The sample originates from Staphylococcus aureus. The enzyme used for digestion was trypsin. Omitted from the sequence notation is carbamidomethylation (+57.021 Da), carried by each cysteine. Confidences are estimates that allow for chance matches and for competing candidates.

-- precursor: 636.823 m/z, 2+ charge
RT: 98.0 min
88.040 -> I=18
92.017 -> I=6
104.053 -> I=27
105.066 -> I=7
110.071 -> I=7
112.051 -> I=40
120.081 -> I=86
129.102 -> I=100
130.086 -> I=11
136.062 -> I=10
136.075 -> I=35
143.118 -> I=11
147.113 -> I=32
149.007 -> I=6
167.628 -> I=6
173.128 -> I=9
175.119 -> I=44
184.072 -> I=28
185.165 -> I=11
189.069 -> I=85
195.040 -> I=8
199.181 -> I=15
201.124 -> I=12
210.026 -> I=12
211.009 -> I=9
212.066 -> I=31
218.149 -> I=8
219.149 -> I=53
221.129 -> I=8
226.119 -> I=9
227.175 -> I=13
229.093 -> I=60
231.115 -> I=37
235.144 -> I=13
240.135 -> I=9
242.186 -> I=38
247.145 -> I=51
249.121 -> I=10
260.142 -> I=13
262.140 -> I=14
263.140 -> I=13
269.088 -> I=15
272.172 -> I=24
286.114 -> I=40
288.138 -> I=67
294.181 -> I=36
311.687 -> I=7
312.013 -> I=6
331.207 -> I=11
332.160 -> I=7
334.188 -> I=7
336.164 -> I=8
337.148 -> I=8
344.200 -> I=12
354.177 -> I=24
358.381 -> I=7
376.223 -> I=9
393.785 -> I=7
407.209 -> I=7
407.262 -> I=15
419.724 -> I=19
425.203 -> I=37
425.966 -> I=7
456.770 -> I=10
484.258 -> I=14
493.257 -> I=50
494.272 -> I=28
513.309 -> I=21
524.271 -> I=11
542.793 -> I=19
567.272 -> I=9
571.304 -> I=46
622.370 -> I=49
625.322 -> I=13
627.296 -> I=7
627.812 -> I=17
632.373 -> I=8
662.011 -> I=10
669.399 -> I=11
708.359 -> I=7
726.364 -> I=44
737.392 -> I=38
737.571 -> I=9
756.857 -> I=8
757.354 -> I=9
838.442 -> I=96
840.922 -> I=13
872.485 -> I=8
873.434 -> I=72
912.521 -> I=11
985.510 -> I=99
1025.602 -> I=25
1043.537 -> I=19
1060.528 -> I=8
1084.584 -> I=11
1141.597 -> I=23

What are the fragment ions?
  175.119 y1+
  331.207 y3+
  494.272 y4+
  622.370 y5+
  311.687 y5++
  737.392 y6+
  838.442 y7+
  419.724 y7++
  985.510 y8+
  493.257 y8++
  1084.584 y9+
  542.793 y9++
  1141.597 y10+
  571.304 y10++
  189.069 b2+
  288.138 b3+
  484.258 y8-H2O++
  260.142 a3+
  88.040 immonium D
  104.053 immonium M
  120.081 immonium F
  136.075 immonium Y

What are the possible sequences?
* MGVFTDKYGVR 0.99

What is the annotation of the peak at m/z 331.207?
The peak at m/z 331.207 is y3+: the last 3 residues (GVR), charge 1+.

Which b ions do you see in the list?
b2 and b3.

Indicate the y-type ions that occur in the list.
y1, y3, y4, y5, y6, y7, y8, y9 and y10.

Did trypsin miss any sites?
1 skipped, after K7.